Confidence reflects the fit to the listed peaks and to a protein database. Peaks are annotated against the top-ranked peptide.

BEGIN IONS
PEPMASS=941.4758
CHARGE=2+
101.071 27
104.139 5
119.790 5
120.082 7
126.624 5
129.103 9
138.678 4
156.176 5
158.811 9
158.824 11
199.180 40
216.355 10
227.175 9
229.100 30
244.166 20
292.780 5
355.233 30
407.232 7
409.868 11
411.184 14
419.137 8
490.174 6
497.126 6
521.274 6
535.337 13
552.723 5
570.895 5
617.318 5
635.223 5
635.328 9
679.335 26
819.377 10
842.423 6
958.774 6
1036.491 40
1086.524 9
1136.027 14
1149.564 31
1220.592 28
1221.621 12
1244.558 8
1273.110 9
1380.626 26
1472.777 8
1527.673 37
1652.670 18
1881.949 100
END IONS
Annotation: y(2) at 244.166, y(3) at 407.232, y(4) at 521.274, y(6) at 679.335, y(9) at 1036.491, y(10) at 1149.564, y(11) at 1220.592, y(12) at 1380.626, b(2) at 227.175, b(3) at 355.233, y(1)-H2O at 129.103, y(14)-H2O²⁺ at 819.377, a(2) at 199.180, immonium Q at 101.071, immonium F at 120.082
Proposed sequence: LIQFC(+57.02)AIDELGTNYPK, 0.99
Mods: carbamidomethylation on C5 | Chemical formula: C85H132N20O26S | Theoretical neutral mass: 1880.9342 Da | Error: +1.5 ppm | Explained intensity: 44% | Backbone bonds with an ion: 10 of 15 | From protein: SAP30-binding protein (SAP30BP, Q9UHR5) | Residues: 168-183 | Precursor neutral mass: 1880.937 Da | Order not shown by the fragments: D8-L10, G11-T12, P15-K16

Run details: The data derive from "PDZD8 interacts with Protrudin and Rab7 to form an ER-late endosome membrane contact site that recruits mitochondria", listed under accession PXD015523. The sample analysed here came from Homo sapiens. Sample conditions: strain: HCT116; material: cells; treatment: DSP crosslinking; extract: immunoprecipitation, on-bead tryptic digest. Enzyme used for proteolysis: trypsin. Instrument used: Q Exactive Plus. The software merged each recognised isotope cluster into one peak at charge 1.